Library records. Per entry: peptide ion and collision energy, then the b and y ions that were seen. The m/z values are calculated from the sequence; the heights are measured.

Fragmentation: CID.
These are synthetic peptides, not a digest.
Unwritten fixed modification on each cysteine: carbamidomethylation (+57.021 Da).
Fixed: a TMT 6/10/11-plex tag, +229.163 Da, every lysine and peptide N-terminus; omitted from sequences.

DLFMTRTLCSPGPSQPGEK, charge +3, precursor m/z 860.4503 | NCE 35
peak 345.197 11 b(1)
peak 376.276 22 y(1)
peak 563.309 11 y(9)++
peak 605.350 11 b(3)
peak 659.393 78 y(4)
peak 684.354 11 b(9)++
peak 727.870 11 b(10)++
peak 787.451 33 y(5)
peak 804.907 11 b(12)++
peak 837.438 22 b(5)
peak 896.950 11 b(14)++
peak 960.979 44 b(15)++
peak 971.536 11 y(7)
peak 1009.505 22 b(16)++
peak 1061.535 11 y(17)++
peak 1102.537 22 b(18)++
peak 1118.077 33 y(18)++
peak 1125.610 11 y(9)
peak 1212.642 100 y(10)

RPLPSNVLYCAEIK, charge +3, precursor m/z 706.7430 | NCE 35
peak 376.276 61 y(1)
peak 386.271 4 b(1)
peak 425.239 4 y(5)++
peak 447.772 31 b(6)++
peak 483.324 37 b(2)
peak 489.360 63 y(2)
peak 497.306 51 b(7)++
peak 506.770 4 y(6)++
peak 553.848 94 b(8)++
peak 596.408 4 b(3)
peak 618.402 53 y(3)
peak 635.379 69 b(9)++
peak 669.868 16 y(9)++
peak 689.440 65 y(4)
peak 693.461 12 b(4)
peak 713.384 4 y(10)++
peak 715.395 22 b(10)++
peak 750.913 45 b(11)++
peak 780.493 2 b(5)
peak 815.435 100 b(12)++
peak 849.470 45 y(5)
peak 866.979 4 y(13)++
peak 871.977 51 b(13)++
peak 894.536 4 b(6)
peak 993.604 14 b(7)
peak 1012.534 35 y(6)
peak 1106.688 18 b(8)
peak 1125.618 6 y(7)
peak 1269.752 10 b(9)

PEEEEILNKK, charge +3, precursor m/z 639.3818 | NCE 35
peak 367.270 9 y(2)++
peak 376.276 40 y(1)
peak 424.292 12 y(3)++
peak 456.266 24 b(2)
peak 480.834 25 y(4)++
peak 537.376 49 y(5)++
peak 585.308 20 b(3)
peak 601.897 38 y(6)++
peak 666.419 29 y(7)++
peak 714.351 23 b(4)
peak 730.940 51 y(8)++
peak 733.534 14 y(2)
peak 770.935 29 b(9)++
peak 795.461 17 y(9)++
peak 843.393 100 b(5)
peak 847.577 42 y(3)
peak 956.477 18 b(6)
peak 960.661 12 y(4)
peak 1069.562 10 b(7)
peak 1073.745 4 y(5)
peak 1183.604 4 b(8)
peak 1202.787 3 y(6)
peak 1589.915 1 y(9)

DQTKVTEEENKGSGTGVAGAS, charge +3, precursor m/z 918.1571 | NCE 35
peak 345.197 6 b(1)
peak 466.284 4 b(4)++
peak 473.256 1 b(2)
peak 515.818 7 b(5)++
peak 566.342 5 b(6)++
peak 630.864 8 b(7)++
peak 682.354 1 y(13)++
peak 695.385 14 b(8)++
peak 706.337 2 y(9)
peak 746.876 1 y(14)++
peak 759.906 13 b(9)++
peak 763.358 4 y(10)
peak 811.397 4 y(15)++
peak 816.928 100 b(10)++
peak 861.921 1 y(16)++
peak 931.561 1 b(4)
peak 995.557 15 b(11)++
peak 1024.067 6 b(12)++
peak 1030.630 2 b(5)
peak 1067.583 8 b(13)++
peak 1090.084 1 y(18)++
peak 1096.094 4 b(14)++
peak 1120.616 4 y(11)
peak 1131.677 2 b(6)
peak 1140.608 2 y(19)++
peak 1146.618 8 b(15)++
peak 1175.129 11 b(16)++
peak 1204.637 7 y(20)++
peak 1224.663 14 b(17)++
peak 1234.659 4 y(12)
peak 1260.181 5 b(18)++
peak 1260.720 4 b(7)
peak 1288.692 5 b(19)++
peak 1363.702 2 y(13)
peak 1492.744 2 y(14)

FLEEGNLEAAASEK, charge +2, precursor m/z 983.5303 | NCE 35
peak 376.276 36 y(1)
peak 377.239 35 b(1)
peak 490.323 30 b(2)
peak 505.318 17 y(2)
peak 581.319 1 y(9)++
peak 592.350 46 y(3)
peak 619.365 61 b(3)
peak 663.387 45 y(4)
peak 734.425 44 y(5)
peak 748.408 67 b(4)
peak 805.462 100 y(6)
peak 919.472 52 b(6)
peak 934.504 50 y(7)
peak 1032.556 43 b(7)
peak 1047.588 27 y(8)
peak 1161.599 87 b(8)
peak 1218.653 71 y(10)
peak 1232.636 38 b(9)
peak 1303.673 40 b(10)
peak 1347.695 51 y(11)
peak 1374.710 35 b(11)
peak 1461.742 9 b(12)
peak 1476.738 32 y(12)
peak 1589.822 33 y(13)
peak 1590.785 39 b(13)

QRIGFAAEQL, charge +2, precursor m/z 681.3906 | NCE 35
peak 260.160 2 y(2)
peak 358.229 2 b(1)
peak 416.256 3 b(5)++
peak 451.774 6 b(6)++
peak 487.293 13 b(7)++
peak 514.330 5 b(2)
peak 551.814 84 b(8)++
peak 615.843 100 b(9)++
peak 627.414 4 b(3)
peak 831.504 4 b(5)
peak 848.451 1 y(8)
peak 902.541 6 b(6)
peak 973.578 9 b(7)
peak 1004.552 4 y(9)
peak 1102.621 15 b(8)

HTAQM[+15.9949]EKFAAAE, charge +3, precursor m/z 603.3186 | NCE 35
peak 219.098 11 y(2)
peak 290.135 6 y(3)
peak 334.190 17 b(4)++
peak 361.172 11 y(4)
peak 407.708 22 b(5)++
peak 468.277 6 b(2)
peak 472.229 17 b(6)++
peak 497.774 17 y(7)++
peak 508.240 17 y(5)
peak 539.314 22 b(3)
peak 571.292 17 y(8)++
peak 635.321 6 y(9)++
peak 650.858 89 b(7)++
peak 667.372 11 b(4)
peak 724.392 56 b(8)++
peak 759.911 100 b(9)++
peak 795.429 100 b(10)++
peak 830.948 39 b(11)++

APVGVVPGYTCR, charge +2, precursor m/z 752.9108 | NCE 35
peak 301.207 37 b(1)
peak 335.150 1 y(2)
peak 398.260 3 b(2)
peak 436.197 2 y(3)
peak 497.328 6 b(3)
peak 554.350 12 b(4)
peak 599.261 1 y(4)
peak 602.811 3 y(11)++
peak 653.418 49 b(5)
peak 656.282 3 y(5)
peak 852.403 22 y(7)
peak 906.561 2 b(8)
peak 951.472 6 y(8)
peak 1008.493 20 y(9)
peak 1069.624 3 b(9)
peak 1107.562 4 y(10)
peak 1170.672 1 b(10)
peak 1204.614 100 y(11)
peak 1330.703 3 b(11)

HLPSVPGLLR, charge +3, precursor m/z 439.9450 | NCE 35
peak 175.119 4 y(1)
peak 240.660 2 b(2)++
peak 278.184 100 y(5)++
peak 288.203 2 y(2)
peak 289.187 5 b(3)++
peak 327.719 2 y(6)++
peak 332.703 19 b(4)++
peak 367.229 15 b(1)
peak 371.235 2 y(7)++
peak 382.237 45 b(5)++
peak 401.287 7 y(3)
peak 419.761 36 y(8)++
peak 458.309 14 y(4)
peak 459.274 6 b(7)++
peak 476.303 4 y(9)++
peak 480.313 33 b(2)
peak 515.816 4 b(8)++
peak 555.361 97 y(5)
peak 572.358 4 b(9)++
peak 654.430 3 y(6)
peak 664.398 5 b(4)
peak 741.462 2 y(7)
peak 763.466 29 b(5)
peak 838.515 2 y(8)

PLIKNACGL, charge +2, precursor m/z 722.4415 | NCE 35
peak 349.154 3 y(3)
peak 440.307 33 b(2)
peak 455.828 23 b(4)++
peak 512.850 29 b(5)++
peak 534.234 23 y(5)
peak 548.368 62 b(6)++
peak 553.391 32 b(3)
peak 628.383 100 b(7)++
peak 656.894 95 b(8)++
peak 891.492 49 y(6)
peak 910.649 9 b(4)
peak 1004.576 27 y(7)
peak 1024.692 5 b(5)
peak 1095.729 7 b(6)
peak 1117.660 8 y(8)